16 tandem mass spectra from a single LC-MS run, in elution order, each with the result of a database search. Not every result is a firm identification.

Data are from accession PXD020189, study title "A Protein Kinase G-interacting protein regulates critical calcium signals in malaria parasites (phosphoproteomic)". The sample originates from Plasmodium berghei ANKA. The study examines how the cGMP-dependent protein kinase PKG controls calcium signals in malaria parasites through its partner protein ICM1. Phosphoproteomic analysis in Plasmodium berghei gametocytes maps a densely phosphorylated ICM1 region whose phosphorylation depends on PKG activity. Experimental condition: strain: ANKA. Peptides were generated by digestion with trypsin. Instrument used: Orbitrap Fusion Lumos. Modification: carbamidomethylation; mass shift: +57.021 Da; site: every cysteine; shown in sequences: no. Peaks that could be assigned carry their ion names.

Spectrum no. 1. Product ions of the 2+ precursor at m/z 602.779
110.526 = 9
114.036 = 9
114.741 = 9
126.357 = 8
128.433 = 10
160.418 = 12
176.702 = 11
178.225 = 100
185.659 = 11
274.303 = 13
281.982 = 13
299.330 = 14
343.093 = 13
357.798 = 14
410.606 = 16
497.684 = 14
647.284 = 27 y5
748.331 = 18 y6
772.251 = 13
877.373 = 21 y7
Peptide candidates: {"VDIETPENCK": "90%"}
Chemical formula: C49H81N13O20S | Bonds covered: 3 of 9 | Neutral mass: 1203.543 Da | Order not fixed by the main ion series: V1-I3, P6-K10

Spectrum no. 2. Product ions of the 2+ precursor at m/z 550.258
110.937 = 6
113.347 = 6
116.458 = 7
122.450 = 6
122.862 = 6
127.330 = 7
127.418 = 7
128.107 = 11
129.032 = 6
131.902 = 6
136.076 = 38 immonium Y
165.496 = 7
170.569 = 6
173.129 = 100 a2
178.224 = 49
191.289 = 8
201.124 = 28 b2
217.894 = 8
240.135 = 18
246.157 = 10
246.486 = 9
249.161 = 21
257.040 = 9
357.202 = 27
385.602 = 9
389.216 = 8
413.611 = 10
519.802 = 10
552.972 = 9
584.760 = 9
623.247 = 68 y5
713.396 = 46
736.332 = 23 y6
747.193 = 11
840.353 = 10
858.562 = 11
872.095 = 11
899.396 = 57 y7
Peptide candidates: {"SIYLSCNDK": "90%"}
Chemical formula: C46H74N12O17S | Bonds covered: 3 of 8 | Neutral mass: 1098.501 Da | Order not fixed by the main ion series: S1-I2, S5-K9

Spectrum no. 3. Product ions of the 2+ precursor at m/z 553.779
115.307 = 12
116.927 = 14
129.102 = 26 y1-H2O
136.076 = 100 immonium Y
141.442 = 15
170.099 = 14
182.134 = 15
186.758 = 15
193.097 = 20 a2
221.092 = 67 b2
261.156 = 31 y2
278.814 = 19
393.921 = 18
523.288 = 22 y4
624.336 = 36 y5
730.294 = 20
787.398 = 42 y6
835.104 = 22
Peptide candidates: {"YGVYTVYNK": "99%"}
Chemical formula: C53H75N11O15 | Bonds covered: 5 of 8 | Neutral mass: 1105.543 Da | Order not fixed by the main ion series: Y1-G2, V6-Y7, N8-K9

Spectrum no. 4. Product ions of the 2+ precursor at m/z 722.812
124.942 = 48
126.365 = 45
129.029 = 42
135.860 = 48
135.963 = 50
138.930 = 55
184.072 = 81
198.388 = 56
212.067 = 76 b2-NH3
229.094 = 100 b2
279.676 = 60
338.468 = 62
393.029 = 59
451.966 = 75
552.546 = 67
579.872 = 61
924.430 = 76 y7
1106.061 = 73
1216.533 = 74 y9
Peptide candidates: {"NNYENCNEFLK": "60%"}
Neutral mass: 1443.609 Da

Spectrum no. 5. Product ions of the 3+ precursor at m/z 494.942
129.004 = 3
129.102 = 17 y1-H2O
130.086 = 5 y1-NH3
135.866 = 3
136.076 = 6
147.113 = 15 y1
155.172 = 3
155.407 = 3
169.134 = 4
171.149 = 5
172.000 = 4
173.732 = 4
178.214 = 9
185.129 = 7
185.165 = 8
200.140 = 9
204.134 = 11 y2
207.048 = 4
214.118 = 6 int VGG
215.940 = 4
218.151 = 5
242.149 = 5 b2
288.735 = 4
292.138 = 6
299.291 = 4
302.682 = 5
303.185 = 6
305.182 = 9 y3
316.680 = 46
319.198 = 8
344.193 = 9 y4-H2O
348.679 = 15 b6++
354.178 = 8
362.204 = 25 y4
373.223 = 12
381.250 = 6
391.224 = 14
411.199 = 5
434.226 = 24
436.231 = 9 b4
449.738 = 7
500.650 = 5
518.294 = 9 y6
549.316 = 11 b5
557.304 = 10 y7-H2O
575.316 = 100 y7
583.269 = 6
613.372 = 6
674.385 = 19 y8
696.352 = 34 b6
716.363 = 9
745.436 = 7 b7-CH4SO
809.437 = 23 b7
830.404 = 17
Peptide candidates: {"LQHGIM[+15.9949]LVGGVGTGK": "99%"}
Chemical formula: C64H111N19O19S | Bonds covered: 11 of 14 | Neutral mass: 1481.804 Da | Order not fixed by the main ion series: L1-Q2, H3-G4, G10-V11

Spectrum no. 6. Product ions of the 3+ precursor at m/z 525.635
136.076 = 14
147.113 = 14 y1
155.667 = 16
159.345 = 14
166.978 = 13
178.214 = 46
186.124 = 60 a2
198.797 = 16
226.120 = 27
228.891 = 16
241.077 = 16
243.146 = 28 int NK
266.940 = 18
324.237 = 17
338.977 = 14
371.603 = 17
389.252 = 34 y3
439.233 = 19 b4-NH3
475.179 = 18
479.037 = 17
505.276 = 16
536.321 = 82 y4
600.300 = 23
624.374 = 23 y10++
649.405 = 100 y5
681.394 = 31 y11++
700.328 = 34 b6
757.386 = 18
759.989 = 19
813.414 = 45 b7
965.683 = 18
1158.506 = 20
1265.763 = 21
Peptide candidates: {"NVNKEDLLLFNKK": "99%"}
Chemical formula: C71H119N19O21 | Bonds covered: 8 of 12 | Neutral mass: 1573.883 Da | Order not fixed by the main ion series: N1-V2, K4-D6, N11-K12

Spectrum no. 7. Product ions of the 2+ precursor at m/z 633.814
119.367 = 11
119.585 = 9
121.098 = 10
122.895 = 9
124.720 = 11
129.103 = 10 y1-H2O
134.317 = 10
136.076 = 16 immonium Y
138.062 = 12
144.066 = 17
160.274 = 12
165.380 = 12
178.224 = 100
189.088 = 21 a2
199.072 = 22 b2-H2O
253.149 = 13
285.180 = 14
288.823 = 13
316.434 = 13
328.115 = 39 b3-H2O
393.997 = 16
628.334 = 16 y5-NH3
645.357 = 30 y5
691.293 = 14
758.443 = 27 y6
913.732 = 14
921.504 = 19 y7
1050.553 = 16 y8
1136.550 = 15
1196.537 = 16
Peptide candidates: {"DTEYIQEQLK": "90%"}
Chemical formula: C55H87N13O21 | Bonds covered: 4 of 9 | Neutral mass: 1265.613 Da | Order not fixed by the main ion series: D1-T2, Q6-K10

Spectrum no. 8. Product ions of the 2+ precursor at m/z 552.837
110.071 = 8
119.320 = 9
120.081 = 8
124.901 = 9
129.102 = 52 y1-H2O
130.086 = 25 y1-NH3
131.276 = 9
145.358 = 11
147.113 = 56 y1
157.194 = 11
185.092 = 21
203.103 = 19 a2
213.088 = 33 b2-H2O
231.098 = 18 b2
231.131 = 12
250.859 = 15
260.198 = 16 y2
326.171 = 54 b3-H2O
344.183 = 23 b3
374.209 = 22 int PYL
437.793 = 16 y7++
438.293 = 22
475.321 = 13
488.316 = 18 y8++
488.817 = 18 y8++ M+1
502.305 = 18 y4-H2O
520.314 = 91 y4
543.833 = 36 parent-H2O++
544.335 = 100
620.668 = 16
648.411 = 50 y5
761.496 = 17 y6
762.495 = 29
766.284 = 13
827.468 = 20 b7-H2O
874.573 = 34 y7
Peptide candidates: {"ETLLKPYLK": "99%"}
Chemical formula: C53H89N11O14 | Bonds covered: 7 of 8 | Neutral mass: 1103.659 Da | Order not fixed by the main ion series: P6-Y7

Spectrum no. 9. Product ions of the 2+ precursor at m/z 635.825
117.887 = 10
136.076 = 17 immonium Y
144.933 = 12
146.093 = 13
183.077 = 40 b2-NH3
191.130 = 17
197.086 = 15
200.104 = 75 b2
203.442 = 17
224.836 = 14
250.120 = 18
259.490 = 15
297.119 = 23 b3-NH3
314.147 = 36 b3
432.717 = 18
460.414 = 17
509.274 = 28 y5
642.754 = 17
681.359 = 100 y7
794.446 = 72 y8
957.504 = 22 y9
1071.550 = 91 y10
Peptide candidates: {"AQNYITAGSFAK": "90%"}
Chemical formula: C57H87N15O18 | Bonds covered: 5 of 11 | Neutral mass: 1269.635 Da | Order not fixed by the main ion series: A1-Q2, T6-A7, G8-K12

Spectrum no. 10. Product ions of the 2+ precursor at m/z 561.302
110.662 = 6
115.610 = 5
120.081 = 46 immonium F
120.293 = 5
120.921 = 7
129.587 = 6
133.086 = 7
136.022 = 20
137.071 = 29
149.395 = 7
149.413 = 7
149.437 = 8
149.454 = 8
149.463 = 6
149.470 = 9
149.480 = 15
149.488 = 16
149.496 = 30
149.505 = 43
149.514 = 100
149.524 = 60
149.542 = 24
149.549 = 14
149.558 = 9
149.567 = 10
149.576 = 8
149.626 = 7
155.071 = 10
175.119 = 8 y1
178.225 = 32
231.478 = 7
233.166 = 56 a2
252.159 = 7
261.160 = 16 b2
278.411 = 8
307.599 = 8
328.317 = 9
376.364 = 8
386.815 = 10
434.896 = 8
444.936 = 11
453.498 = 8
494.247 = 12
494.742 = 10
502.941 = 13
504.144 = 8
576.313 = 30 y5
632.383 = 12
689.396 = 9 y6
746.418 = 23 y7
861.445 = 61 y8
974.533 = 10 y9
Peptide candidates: {"FIDGISTVNR": "99%"}
Chemical formula: C49H80N14O16 | Bonds covered: 6 of 9 | Neutral mass: 1120.589 Da | Order not fixed by the main ion series: S6-N9

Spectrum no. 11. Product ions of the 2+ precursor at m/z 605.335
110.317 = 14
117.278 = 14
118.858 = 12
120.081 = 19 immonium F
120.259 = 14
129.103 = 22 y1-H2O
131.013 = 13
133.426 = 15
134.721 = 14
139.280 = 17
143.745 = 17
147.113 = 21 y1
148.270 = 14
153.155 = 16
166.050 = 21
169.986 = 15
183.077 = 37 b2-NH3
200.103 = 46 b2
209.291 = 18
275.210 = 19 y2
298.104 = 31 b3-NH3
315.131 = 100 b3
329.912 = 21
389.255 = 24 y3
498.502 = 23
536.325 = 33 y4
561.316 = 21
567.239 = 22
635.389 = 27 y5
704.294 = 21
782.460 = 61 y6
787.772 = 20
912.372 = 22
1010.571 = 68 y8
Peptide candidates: {"AQDLFVFNKK": "99%"}
Chemical formula: C57H88N14O15 | Bonds covered: 8 of 9 | Neutral mass: 1208.655 Da | Order not fixed by the main ion series: A1-Q2

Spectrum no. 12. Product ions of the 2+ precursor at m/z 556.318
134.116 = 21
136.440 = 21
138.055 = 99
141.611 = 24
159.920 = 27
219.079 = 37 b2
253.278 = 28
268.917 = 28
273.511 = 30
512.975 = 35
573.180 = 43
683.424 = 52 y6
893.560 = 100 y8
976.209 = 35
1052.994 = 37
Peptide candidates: {"AM[+15.9949]PLLAPINR": "60%"}
Neutral mass: 1110.621 Da

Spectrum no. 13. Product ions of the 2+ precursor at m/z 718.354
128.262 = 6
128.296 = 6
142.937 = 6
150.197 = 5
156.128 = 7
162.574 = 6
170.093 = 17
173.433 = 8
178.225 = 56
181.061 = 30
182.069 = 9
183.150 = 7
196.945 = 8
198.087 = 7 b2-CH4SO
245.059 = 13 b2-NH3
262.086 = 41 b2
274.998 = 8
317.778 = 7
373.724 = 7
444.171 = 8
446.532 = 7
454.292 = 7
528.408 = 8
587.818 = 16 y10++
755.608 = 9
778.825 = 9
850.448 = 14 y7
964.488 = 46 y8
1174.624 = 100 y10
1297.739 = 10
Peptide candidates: {"NM[+15.9949]PINSNDLFVR": "90%"}
Chemical formula: C61H98N18O20S | Bonds covered: 3 of 11 | Neutral mass: 1434.693 Da | Order not fixed by the main ion series: N1-M2, P3-I4, S6-R12

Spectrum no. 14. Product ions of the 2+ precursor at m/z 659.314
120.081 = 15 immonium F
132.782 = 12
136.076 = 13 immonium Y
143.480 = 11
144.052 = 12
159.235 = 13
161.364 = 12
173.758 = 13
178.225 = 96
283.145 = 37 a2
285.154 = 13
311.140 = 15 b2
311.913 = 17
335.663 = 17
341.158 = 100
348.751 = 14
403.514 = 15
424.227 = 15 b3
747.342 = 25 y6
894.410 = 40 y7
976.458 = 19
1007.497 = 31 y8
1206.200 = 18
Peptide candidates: {"FYLFSNQENR": "90%"}
Chemical formula: C60H84N16O18 | Bonds covered: 3 of 9 | Neutral mass: 1316.613 Da | Order not fixed by the main ion series: F1-Y2, S5-R10

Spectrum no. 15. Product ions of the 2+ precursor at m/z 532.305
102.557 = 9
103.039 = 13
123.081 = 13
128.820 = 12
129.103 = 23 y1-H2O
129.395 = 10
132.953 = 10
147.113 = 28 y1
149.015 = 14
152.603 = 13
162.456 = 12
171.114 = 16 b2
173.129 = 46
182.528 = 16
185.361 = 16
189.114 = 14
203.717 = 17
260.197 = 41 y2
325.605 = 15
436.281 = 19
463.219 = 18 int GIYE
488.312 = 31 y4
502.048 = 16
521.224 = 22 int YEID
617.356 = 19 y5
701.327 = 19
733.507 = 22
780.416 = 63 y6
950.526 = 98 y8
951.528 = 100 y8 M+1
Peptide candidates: {"IGIYEIDIK": "99%"}
Chemical formula: C50H82N10O15 | Bonds covered: 7 of 8 | Neutral mass: 1062.595 Da | Order not fixed by the main ion series: I6-D7

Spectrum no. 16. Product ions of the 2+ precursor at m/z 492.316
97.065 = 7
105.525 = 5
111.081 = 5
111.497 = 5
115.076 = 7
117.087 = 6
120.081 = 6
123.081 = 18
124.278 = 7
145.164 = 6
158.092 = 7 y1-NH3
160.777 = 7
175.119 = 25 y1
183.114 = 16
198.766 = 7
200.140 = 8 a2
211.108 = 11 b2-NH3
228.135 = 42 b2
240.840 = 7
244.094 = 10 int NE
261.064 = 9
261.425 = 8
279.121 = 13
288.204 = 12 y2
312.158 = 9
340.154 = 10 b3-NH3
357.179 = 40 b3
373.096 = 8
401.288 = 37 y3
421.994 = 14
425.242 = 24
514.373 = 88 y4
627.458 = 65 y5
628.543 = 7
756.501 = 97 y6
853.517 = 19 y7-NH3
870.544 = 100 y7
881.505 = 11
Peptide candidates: {"INELLILR": "99%"}
Chemical formula: C45H82N12O12 | Bonds covered: 7 of 7 | Neutral mass: 982.617 Da | Order not fixed by the main ion series: none